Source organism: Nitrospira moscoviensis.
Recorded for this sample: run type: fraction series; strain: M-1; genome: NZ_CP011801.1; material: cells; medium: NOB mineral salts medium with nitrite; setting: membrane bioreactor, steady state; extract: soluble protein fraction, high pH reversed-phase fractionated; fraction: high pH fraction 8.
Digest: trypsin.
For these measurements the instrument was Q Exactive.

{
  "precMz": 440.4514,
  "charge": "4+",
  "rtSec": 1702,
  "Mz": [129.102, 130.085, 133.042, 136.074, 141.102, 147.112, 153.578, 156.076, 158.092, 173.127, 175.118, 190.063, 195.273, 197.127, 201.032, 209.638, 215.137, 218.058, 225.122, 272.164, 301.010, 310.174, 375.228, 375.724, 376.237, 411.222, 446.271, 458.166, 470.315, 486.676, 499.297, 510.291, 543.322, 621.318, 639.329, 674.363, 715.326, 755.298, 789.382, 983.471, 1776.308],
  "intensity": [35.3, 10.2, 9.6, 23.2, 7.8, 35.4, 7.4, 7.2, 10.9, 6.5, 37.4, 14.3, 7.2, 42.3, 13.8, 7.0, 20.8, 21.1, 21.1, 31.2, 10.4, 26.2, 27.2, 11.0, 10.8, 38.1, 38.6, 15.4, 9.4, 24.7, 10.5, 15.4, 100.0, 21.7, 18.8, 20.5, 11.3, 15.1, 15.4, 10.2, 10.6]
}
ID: IGC[+57.0215]DDSKGHDMPASLR (confidence 0.90)
Formula: C70H115N23O26S2; Explained intensity: 36%; Backbone bonds with an ion: 7 of 15; Protein match: Uncharacterized protein (NITMOv2_4046, A0A0K2GHK7); Species: Nitrospira moscoviensis; Observed mass: 1757.776 Da; Stretches of unproven order: I1-K7, G8-H9, S14-L15
Peak labels: immonium C(cam) (133.04), y1-NH3 (158.09), y1 (175.12), y5²⁺ (272.16), y3 (375.23), y4 (446.27), y5 (543.32), y6 (674.36), y7 (789.38), y9 (983.47)